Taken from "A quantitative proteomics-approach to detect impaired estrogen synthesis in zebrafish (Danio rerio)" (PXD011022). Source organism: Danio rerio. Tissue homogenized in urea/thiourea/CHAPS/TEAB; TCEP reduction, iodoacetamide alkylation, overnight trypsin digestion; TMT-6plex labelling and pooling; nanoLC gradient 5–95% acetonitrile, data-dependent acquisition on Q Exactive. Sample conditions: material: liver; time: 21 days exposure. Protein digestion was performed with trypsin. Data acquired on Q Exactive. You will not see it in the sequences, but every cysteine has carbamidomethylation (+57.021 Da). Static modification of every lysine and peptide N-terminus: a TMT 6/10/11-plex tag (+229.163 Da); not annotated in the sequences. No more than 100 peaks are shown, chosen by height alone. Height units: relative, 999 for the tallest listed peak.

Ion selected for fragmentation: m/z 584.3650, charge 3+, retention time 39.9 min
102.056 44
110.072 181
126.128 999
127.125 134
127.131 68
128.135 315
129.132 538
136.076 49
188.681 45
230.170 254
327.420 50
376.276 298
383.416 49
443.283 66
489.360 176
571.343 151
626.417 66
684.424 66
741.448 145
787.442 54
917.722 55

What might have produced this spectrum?
AAAQIGITAVHIK - confident, 99%

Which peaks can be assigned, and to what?
H immonium 110.072; reporter 126.128; reporter 127.125; reporter 127.131; reporter 128.135; reporter 129.132; cleaved tag 230.170; y1 376.276; b3 443.283; y2 489.360; b4 571.343; y3 626.417; b5 684.424; b6 741.448

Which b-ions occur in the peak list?
b3, b4, b5 and b6.

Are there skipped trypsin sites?
No, none.

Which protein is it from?
C-1-tetrahydrofolate synthase, cytoplasmic (mthfd1b, Q7ZVV5), residues 58 to 70.

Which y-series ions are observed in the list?
y1, y2 and y3.